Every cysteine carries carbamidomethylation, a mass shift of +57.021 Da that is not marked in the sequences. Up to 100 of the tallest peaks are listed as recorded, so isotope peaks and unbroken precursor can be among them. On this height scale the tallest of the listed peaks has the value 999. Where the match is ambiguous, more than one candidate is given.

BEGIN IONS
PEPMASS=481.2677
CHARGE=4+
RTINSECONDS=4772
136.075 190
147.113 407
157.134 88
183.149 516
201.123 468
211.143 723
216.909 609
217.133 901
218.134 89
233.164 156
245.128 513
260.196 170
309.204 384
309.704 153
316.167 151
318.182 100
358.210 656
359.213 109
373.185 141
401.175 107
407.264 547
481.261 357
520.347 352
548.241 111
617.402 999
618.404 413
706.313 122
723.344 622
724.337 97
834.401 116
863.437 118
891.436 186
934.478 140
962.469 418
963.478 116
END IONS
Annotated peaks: 147.113 = y1 +K, 260.196 = y2 +L, 407.264 = y3 +F, 520.347 = y4 +L, 617.402 = y5 +P, 309.204 = y5^2+, 401.175 = b3 +ERD, 548.241 = b4 +F, 706.313 = b6 +TG, 834.401 = b7 +K, 373.185 = a3, 316.167 = internal PFA, 358.210 = internal PLF, 309.704 = y5^2+ isotope, 359.213 = internal PLF isotope, 618.404 = y5 isotope
Hits:
1) ERDFTGKPFAGVPLFLK 0.99
Modifications: none; Elemental formula: C92H140N22O23; Monoisotopic mass: 1921.0462 Da; Intensity explained: 44%; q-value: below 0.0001; Taxon: Streptococcus mutans; Neutral mass: 1921.042 Da; Residues whose order the peaks leave open: E1-D3, T5-G6, P8-V12

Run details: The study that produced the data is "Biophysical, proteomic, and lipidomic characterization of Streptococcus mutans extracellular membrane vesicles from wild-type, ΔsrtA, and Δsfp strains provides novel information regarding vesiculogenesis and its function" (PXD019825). Sampled organism(s): Streptococcus mutans serotype C. Proteolytic enzyme: trypsin. Instrument for these spectra: Q Exactive HF.